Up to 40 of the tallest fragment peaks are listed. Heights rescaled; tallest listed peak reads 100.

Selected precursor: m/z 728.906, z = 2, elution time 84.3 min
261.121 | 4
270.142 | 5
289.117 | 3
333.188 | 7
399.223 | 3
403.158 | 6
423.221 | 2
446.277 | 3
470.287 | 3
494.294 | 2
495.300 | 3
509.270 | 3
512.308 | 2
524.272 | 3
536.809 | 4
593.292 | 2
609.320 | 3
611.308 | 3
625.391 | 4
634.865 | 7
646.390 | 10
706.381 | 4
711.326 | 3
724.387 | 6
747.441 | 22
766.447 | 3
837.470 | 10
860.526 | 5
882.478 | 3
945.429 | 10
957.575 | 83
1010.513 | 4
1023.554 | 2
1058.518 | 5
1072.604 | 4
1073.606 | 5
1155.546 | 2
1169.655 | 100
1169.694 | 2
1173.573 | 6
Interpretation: STVPDPITSILWK (0.99)
Mods: none; Chemical formula: C68H109N15O20; Monoisotopic mass: 1455.7973 Da; Matched intensity: 75%; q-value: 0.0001; Residues the ladder does not order: S1-T2, S9-I10, W12-K13
Peaks accounted for: 270.14 (b3-H2O), 333.19 (y2), 399.22 (PITS internal), 423.22 (PDPI internal), 446.28 (y3), 470.29 (y8-H2O++), 512.31 (PITSI internal), 524.27 (PDPIT internal), 536.81 (y9++), 625.39 (PITSIL internal), 634.87 (y11++), 646.39 (y5), 747.44 (y6), 860.53 (y7), 957.58 (y8), 1072.60 (y9), 1073.61 (y9 isotope), 1169.66 (y10)

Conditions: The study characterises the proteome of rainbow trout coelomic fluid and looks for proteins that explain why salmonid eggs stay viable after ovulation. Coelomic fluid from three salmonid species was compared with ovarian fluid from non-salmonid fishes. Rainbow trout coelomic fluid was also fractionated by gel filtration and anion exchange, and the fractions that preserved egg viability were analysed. Protein digestion was performed with trypsin. The instrument in this experiment was timsTOF Pro.